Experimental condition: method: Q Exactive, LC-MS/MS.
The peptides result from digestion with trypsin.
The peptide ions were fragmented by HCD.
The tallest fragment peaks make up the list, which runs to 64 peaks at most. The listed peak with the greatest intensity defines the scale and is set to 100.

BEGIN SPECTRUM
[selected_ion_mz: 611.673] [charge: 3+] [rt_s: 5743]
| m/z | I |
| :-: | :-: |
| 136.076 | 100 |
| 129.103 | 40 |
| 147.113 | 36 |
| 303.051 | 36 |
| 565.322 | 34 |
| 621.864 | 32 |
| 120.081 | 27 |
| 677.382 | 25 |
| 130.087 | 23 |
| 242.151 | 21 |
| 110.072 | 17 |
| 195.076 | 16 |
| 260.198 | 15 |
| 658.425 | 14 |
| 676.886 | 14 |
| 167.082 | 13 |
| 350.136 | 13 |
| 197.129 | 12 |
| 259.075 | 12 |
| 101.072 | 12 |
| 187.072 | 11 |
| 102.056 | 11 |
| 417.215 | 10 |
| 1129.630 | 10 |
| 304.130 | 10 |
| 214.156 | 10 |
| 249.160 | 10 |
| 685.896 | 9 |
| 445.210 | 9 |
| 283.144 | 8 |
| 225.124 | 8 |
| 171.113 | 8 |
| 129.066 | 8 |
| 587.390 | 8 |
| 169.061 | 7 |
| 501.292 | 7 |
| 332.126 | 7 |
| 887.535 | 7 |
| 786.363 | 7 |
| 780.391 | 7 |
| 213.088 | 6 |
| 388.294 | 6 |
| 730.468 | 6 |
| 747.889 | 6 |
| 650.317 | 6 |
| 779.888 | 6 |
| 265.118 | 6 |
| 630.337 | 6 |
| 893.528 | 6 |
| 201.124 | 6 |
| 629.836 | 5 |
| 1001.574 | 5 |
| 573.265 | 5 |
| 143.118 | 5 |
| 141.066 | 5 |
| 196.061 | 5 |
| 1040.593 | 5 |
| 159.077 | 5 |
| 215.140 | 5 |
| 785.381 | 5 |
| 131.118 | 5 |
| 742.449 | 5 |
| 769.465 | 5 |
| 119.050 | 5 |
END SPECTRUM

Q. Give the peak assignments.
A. [(147.113, "y1 +K"), (260.198, "y2 +L"), (388.294, "y3 +K"), (587.390, "y5 +AQ"), (658.425, "y6 +A"), (887.535, "y8 +TQ"), (1001.574, "y9 +N"), (501.292, "y9^2"), (1129.630, "y11 +GA"), (565.322, "y11^2"), (621.864, "y12^2 +I"), (685.896, "y13^2 +Q"), (187.072, "b2 +EG"), (350.136, "b3 +Y"), (129.103, "y1-H2O"), (130.087, "y1-NH3"), (769.465, "y7-NH3"), (676.886, "y13-H2O^2"), (677.382, "y13-NH3^2"), (169.061, "b2-H2O"), (332.126, "b3-H2O"), (445.210, "b4-H2O"), (573.265, "b5-H2O"), (102.056, "a1"), (159.077, "a2"), (129.066, "int GA"), (143.118, "int IG-CO"), (171.113, "int IG"), (214.156, "int LQ-CO"), (242.151, "int LQ"), (101.072, "imm Q"), (136.076, "imm Y")]

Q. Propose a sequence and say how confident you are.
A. EGYLQIGANTQAAQKLK
Match probability: 0.99

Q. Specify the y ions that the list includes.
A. y1, y2, y3, y5, y6, y8, y9, y11, y12 and y13.

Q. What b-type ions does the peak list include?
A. b2 and b3.

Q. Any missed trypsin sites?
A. 1 left uncut: after K15.

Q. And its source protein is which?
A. Liver carboxylesterase 1 (CES1, P23141), residues 524 to 540.